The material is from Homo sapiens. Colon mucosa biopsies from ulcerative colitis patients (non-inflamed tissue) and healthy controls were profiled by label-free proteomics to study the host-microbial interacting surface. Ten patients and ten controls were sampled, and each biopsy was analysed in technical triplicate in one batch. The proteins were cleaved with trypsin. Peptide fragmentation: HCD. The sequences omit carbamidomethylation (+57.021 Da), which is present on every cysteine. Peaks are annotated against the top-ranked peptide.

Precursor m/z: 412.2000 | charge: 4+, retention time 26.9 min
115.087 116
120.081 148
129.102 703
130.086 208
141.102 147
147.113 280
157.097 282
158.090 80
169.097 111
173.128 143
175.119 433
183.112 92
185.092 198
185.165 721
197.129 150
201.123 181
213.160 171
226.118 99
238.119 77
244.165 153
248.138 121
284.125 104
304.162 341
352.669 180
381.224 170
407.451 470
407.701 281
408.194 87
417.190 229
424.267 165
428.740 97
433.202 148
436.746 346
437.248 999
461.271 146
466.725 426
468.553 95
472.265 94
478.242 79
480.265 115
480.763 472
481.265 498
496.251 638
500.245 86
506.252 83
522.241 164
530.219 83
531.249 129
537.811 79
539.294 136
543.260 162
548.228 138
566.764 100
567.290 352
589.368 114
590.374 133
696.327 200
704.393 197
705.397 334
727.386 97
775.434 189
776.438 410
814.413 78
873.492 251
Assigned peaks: 158.090 is y1-NH3; 175.119 is y1; 304.162 is y2; 352.669 is y5++; 381.224 is b3-H2O; 407.701 is p-H2O++++; 417.190 is y6++; 433.202 is y3; 466.725 is y7++; 468.553 is y11+++; 496.251 is b4-H2O; 500.245 is internal-VERD; 506.252 is y12+++; 522.241 is y8-H2O++; 530.219 is y4-H2O; 531.249 is y8++; 548.228 is y4; 566.764 is y9++; 567.290 is b5-H2O; 696.327 is b6-H2O
Candidates:
  Q[+0.9840]LRDAEVERDEER (prob. 98%)
Modified residues: deamidation on Q1 | Elemental formula: C65H108N22O28 | Monoisotopic mass: 1644.7703 Da | Error: +0.3 ppm | Backbone bonds with an ion: 11 of 12 | Protein: Myosin-14 (MYH14, Q7Z406) | Position in protein: 1614-1626 | Organism: Homo sapiens | Neutral mass: 1644.771 Da